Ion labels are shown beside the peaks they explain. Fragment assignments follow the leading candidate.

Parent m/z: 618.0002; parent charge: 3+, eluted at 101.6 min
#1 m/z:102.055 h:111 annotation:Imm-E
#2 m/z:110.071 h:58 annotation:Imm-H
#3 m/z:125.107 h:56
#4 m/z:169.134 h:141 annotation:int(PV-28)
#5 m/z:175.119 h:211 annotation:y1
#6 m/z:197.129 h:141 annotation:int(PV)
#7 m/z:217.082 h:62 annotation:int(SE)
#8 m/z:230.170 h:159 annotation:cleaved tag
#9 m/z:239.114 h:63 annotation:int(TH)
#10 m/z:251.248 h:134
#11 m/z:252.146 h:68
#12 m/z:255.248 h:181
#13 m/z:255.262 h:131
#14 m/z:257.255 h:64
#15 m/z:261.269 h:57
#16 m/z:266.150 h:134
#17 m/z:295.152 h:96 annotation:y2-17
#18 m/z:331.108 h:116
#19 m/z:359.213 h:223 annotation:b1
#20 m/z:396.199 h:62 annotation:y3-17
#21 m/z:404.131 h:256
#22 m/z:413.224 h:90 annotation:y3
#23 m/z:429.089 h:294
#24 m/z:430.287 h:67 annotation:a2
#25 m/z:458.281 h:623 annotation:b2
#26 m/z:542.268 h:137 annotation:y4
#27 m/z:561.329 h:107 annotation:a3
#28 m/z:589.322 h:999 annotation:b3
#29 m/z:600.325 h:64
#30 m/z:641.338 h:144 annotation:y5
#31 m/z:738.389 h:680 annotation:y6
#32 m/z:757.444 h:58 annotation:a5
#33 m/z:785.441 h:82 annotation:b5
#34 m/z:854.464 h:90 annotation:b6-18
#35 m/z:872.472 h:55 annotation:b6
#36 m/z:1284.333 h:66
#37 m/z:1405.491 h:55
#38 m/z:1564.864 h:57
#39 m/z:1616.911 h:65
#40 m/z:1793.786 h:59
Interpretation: (tmt)-EVMPVSEIPVETHR [firm, 99%]
Modifications: a TMT 6/10/11-plex tag on the N-terminus | Formula: C78[13C]4H135N20[15N]O25S | Theoretical neutral mass: 1850.9763 Da | Precursor error: +1.3 ppm | Backbone bonds with an ion: 10 of 13 | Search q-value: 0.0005 | Precursor neutral mass: 1850.979 Da | Order taken from the database: P4-V5, E7-I8, T12-H13

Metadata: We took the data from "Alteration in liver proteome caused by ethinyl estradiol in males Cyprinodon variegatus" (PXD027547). Species sampled: Cyprinodon variegatus. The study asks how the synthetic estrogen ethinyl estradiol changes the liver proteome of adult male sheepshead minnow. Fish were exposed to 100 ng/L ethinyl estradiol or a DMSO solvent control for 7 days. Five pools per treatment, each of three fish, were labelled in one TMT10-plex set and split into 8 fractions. Liver proteins extracted in urea/thiourea/CHAPS by sonication, acetone precipitated, trypsin digested, TMT10-plex labelled, pooled, high-pH reversed-phase fractionated into 8 fractions; nanoLC (EASY-nLC) ESI-MS/MS on LTQ Orbitrap Elite. Recorded for this sample: run type: fraction series; material: liver; sex: male; TMT mix: 5 ethinyl estradiol 100 ng/L pools and 5 solvent control (DMSO) pools; time: 7 days exposure. Digest: trypsin. The peptides were measured on LTQ Orbitrap Elite.